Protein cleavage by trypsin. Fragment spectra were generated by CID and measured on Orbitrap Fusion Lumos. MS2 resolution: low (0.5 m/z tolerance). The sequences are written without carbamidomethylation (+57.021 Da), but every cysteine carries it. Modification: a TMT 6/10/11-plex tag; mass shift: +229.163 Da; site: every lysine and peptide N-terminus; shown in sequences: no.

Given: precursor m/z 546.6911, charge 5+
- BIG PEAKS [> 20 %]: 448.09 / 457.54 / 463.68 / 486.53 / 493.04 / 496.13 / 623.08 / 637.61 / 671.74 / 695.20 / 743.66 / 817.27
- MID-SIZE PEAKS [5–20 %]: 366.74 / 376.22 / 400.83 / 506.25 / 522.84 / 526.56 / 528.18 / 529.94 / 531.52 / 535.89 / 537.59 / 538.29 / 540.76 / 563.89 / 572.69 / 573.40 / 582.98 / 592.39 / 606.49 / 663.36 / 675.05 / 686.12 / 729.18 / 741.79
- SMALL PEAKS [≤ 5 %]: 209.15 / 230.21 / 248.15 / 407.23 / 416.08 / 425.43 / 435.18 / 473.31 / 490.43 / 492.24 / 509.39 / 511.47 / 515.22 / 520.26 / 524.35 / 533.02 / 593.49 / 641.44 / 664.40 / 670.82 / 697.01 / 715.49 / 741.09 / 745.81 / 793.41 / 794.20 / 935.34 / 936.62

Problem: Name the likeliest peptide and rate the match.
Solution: AHFSISNSAEDPFIAIHAESK
Match confidence: 0.99

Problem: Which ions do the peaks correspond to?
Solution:
mz,ion
376.22,y1
400.83,y5(2+)
448.09,y10(3+)
457.54,y6(2+)
486.53,y11(3+)
493.04,y7(2+)
537.59,b8(2+)
572.69,b9(2+)
592.39,y3
593.49,y3 iso1
623.08,y9(2+)
637.61,b10(2+)
663.36,y4
664.40,y4 iso1
671.74,y10(2+)
686.12,b11-18(2+)
695.20,b11(2+)
729.18,y11(2+)
743.66,b12(2+)
793.41,y12(2+)
817.27,b13(2+)

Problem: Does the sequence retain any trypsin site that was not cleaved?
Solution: None were missed.